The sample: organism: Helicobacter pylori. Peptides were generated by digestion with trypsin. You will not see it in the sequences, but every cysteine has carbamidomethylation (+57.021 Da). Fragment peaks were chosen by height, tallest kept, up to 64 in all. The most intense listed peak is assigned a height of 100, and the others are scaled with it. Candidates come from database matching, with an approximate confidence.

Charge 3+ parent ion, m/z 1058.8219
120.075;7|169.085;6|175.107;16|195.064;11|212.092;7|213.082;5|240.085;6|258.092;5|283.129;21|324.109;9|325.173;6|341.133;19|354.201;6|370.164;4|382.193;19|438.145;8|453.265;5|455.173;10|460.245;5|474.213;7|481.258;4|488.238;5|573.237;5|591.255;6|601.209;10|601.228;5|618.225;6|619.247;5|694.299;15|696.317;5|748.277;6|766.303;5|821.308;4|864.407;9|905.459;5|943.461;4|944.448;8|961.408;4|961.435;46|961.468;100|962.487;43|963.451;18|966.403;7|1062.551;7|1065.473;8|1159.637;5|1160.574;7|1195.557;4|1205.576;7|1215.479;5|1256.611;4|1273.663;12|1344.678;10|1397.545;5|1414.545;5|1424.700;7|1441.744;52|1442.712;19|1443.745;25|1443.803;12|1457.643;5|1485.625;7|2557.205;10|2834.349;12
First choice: NPENYFAEVEQAAFTPANVVPGIGYSPDR, carrying a sodium ion in place of a proton (+21.982 Da) at an undetermined site
Certainty: 40%
Observed mass: 3173.444 Da
Peaks accounted for: 370.164 y3-NH3 | 601.228 b5-NH3 | 694.299 y6 | 748.277 b6-NH3 | 864.407 y8 | 943.461 y9-H2O | 944.448 y9-NH3 | 961.468 y9 | 1205.576 y23++ | 1215.479 b10 | 1256.611 y12-NH3 | 1273.663 y12 | 1344.678 y13 | 1397.545 b12-NH3 | 1424.700 y14-NH3 | 1441.744 y14 | 1485.625 b13 | 2557.205 y24 | 2834.349 y26